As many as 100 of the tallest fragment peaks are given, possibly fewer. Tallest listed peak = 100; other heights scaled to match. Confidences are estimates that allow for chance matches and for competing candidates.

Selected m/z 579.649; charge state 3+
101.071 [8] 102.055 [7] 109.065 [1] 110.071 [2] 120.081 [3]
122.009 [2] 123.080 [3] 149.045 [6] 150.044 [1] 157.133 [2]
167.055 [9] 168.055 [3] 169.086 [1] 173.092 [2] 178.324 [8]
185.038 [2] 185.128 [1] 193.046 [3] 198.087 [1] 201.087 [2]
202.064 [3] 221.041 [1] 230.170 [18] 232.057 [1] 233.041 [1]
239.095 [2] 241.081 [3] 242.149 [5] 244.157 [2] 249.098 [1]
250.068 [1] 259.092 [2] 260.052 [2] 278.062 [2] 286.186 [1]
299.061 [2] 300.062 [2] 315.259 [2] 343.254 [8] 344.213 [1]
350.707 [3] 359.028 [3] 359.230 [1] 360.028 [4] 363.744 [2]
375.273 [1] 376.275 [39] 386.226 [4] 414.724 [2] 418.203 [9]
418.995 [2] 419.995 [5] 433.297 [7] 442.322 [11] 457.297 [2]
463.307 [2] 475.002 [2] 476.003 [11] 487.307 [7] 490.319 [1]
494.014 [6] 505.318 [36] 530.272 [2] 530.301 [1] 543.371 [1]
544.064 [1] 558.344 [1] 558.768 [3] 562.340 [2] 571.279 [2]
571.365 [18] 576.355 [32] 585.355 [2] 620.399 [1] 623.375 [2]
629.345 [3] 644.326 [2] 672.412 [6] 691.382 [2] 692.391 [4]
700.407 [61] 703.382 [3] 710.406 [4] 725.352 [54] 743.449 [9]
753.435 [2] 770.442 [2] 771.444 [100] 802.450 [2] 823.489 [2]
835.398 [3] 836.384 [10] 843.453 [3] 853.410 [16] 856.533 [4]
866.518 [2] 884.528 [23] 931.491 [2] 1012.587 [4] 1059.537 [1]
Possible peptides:
#1 [+229.1629]-LVEEAIQC[+45.9877]AEK[+229.1629] | firm
Molecular formula: C69[13C]8H131N15[15N]2O23S2 | Theoretical neutral mass: 1735.9254 Da | Matched intensity: 76% | Protein: Enoyl-CoA hydratase, mitochondrial (Echs1, Q8BH95) | Protein positions: 218-228 | Species: Mus musculus | Measured neutral mass: 1735.925 Da | Order not fixed by the main ion series: none
Peak annotations: {"771.444": "b5", "700.407": "b4", "725.352": "y4", "376.275": "y1", "505.318": "y2", "576.355": "y3", "884.528": "b6", "230.170": "cleaved tag", "571.365": "b3", "853.410": "y5", "442.322": "b2", "836.384": "y5-NH3", "418.203": "y5-H2O++", "743.449": "a5", "343.254": "b1", "101.071": "imm(Q)", "487.307": "y2-H2O", "102.055": "imm(E)", "672.412": "a4", "242.149": "int IQ", "856.533": "a6", "1012.587": "b7", "835.398": "y5-H2O", "241.081": "int EE-H2O", "193.046": "int C[+45.9877]A-CO", "201.087": "int EA", "753.435": "b5-H2O", "315.259": "a1", "278.062": "int QC[+45.9877]", "173.092": "int EA-CO", "244.157": "y2-H2O++", "259.092": "int EE", "866.518": "b6-H2O", "157.133": "int AI-CO", "558.344": "y3-H2O", "185.128": "int AI", "543.371": "a3", "221.041": "int C[+45.9877]A", "250.068": "int QC[+45.9877]-CO"}

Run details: Organism of origin: Mus musculus. The sample: strain: C57BL/6J; material: quadriceps muscle; extract: TiO2 phosphopeptide enrichment (acetyl-lysine flow-through); sex: female; mixed groups: young, aged, aged + Corylin, pooled reference. Protein cleavage by trypsin. The spectra were recorded on Orbitrap Fusion Lumos.